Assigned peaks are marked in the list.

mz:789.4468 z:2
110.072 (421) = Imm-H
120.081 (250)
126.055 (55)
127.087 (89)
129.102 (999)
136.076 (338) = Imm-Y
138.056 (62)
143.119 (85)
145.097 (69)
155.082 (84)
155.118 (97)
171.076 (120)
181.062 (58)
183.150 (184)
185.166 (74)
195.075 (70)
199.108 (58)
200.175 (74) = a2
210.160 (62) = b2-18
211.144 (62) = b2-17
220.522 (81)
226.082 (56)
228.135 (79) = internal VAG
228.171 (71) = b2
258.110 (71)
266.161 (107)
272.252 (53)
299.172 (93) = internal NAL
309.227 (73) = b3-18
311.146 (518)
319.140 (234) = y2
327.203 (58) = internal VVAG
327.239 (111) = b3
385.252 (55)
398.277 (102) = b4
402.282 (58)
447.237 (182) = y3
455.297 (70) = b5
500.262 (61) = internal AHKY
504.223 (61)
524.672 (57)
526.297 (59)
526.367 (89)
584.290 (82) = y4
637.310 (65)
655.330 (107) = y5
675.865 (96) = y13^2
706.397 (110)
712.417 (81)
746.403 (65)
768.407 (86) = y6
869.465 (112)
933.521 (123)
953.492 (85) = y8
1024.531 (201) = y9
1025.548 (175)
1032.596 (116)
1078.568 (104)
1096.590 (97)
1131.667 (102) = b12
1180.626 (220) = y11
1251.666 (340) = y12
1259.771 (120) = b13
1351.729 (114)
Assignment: KVVAGVANALAHKYH
How sure: firm, 99%
Lower-ranked matches: -
Mods: none
Share of listed intensity explained: 42%
Neutral mass: 1576.879 Da
Order not fixed by the main ion series: K1-V2, N8-A9, Y14-H15

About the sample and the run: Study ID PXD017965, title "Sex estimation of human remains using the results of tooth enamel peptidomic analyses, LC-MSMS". The sample was taken from Homo sapiens. The sample: material: tooth enamel (archaeological remains). Note that the peptides were measured with no protease digestion. Instrument: Q Exactive.